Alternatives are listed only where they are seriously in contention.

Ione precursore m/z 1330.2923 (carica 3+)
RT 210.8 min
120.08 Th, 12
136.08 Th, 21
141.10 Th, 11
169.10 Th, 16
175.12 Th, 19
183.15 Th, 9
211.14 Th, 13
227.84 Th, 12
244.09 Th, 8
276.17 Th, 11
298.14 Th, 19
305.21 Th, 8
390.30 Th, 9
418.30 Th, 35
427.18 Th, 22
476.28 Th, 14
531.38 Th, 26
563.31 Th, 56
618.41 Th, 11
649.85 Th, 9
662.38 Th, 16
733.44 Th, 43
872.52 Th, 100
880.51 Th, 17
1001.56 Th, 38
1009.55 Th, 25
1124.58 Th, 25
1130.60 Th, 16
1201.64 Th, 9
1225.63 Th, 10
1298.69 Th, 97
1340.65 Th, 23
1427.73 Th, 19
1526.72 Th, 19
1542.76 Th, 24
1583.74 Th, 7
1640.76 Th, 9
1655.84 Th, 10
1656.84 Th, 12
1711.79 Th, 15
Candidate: [+304.2071]-LISDFEDTDGEGGAYTDNELDEPAEEPLVSSITR (secure)
Mods: a TMTpro tag on the N-terminus
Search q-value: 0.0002
Source protein: Tight junction protein 2 (TJP2, Q9UDY2)
Protein positions: 918-951
Taxon: Homo sapiens
Neutral mass: 3987.855 Da
Fragment matches: 872.52 y8, 1298.69 y12, 563.31 y5, 733.44 b4, 1001.56 y9, 418.30 b1, 531.38 b2, 1124.58 b7, 1009.55 b6, 1542.76 y14, 1340.65 b9, 427.18 internal EPAE, 136.08 immonium Y, 1526.72 b11, 175.12 y1, 1427.73 y13, 298.14 internal EPA, 880.51 b5, 1130.60 y10, 169.10 internal PA, 662.38 y6, 1711.79 b14, 476.28 y4, 211.14 internal PL, 120.08 immonium F, 1656.84 y15 M+1, 141.10 internal PA-CO, 276.17 y2, 618.41 b3, 1225.63 b8, 1655.84 y15, 183.15 internal PL-CO, 1640.76 b13, 1201.64 y11, 390.30 a1, 649.85 y12++, 244.09 internal NE, 305.21 cleaved tag, 1583.74 b12

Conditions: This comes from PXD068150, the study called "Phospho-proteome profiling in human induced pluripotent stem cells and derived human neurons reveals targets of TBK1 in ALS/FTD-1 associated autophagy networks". Species of origin: Homo sapiens. Sample details: method: TMTpro 18-plex, Orbitrap HCD MS2. Digestion: trypsin. Acquired with HCD fragmentation.